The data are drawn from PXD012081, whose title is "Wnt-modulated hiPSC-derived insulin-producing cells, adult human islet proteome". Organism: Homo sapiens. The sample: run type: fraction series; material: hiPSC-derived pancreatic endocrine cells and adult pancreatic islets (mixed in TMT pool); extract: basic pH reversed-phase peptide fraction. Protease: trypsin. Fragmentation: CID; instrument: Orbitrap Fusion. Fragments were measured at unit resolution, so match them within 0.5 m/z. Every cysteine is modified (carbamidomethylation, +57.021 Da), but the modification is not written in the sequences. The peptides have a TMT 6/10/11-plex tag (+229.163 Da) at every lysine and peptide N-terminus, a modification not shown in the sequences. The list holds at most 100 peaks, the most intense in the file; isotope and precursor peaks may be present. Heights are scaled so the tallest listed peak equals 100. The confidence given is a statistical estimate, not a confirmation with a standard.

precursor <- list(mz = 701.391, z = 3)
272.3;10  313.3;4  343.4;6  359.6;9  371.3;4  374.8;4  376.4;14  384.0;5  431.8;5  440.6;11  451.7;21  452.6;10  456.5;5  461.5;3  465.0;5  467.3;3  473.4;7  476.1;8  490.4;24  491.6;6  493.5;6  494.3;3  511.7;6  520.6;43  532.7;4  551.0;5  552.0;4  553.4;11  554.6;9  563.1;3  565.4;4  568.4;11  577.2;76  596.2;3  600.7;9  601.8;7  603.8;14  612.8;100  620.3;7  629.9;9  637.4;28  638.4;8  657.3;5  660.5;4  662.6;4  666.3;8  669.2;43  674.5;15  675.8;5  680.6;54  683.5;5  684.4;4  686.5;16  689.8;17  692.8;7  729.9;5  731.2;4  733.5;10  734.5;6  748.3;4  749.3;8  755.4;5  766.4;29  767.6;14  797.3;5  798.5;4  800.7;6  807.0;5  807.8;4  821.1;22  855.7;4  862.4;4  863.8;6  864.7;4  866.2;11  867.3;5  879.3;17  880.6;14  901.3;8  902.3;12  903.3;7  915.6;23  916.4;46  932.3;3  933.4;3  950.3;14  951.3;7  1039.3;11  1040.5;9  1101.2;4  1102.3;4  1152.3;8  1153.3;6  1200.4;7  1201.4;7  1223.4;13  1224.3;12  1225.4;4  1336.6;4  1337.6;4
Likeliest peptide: LPIDENQLALEM(ox)NK
Confidence in the match: 99%
Modified residues: oxidation on M12
Theoretical neutral mass: 2101.1495 Da
Bonds covered: 11 of 13
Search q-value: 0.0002
From protein: Neprilysin (MME, P08473)
Position in protein: 262-275
Protein's organism: Homo sapiens
Residues the ladder does not order: P2-I3, D4-E5
Fragment annotation: 376.4 y1, 490.4 y2, 491.6 y2 13C, 520.6 b7(2+), 553.4 b3, 577.2 b8(2+), 596.2 y8(2+), 637.4 y3, 638.4 y3 13C, 669.2 b10(2+), 733.5 b11(2+), 748.3 y4-H2O, 749.3 y4-NH3, 766.4 y4, 797.3 b5, 862.4 y5-NH3, 879.3 y5, 880.6 y13(2+), 950.3 y6, 951.3 y6 13C, 1039.3 b7, 1223.4 b9, 1224.3 b9 13C, 1336.6 b10